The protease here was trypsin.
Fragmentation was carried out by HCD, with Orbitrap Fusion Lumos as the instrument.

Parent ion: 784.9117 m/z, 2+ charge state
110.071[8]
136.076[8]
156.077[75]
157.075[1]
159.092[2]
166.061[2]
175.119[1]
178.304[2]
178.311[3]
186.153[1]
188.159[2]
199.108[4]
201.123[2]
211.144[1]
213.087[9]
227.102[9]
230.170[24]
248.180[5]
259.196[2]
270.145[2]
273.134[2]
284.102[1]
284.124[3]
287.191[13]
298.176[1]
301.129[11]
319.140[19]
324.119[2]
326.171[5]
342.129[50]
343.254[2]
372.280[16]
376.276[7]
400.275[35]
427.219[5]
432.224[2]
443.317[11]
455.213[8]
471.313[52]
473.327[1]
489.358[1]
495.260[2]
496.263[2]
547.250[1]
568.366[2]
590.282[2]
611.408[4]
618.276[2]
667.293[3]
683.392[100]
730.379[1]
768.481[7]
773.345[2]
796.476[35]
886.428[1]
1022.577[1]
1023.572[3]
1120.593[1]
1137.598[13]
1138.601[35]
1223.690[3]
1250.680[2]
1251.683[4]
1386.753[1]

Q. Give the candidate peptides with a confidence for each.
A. [+229.1629]-GLAPDLPEDLYH (confidence 0.99)

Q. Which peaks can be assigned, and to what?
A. 156.077 [y1], 319.140 [y2], 432.224 [y3], 547.250 [y4], 773.345 [y6], 886.428 [y7], 287.191 [b1], 400.275 [b2], 471.313 [b3], 568.366 [b4], 683.392 [b5], 796.476 [b6], 1022.577 [b8], 1137.598 [b9], 1250.680 [b10], 301.129 [y2-H2O], 259.196 [a1], 372.280 [a2], 443.317 [a3], 768.481 [a6], 199.108 [int(PE-CO)], 211.144 [int(LP)], 213.087 [int(PD)], 227.102 [int(PE)], 284.124 [int(APD)], 324.119 [int(PED-H2O)], 326.171 [int(PDL)], 342.129 [int(PED)], 455.213 [int(DLPE)], 618.276 [int(PEDLY)], 667.293 [int(PDLPED)], 110.071 [Imm-H], 136.076 [Imm-Y], 230.170 [intact tag]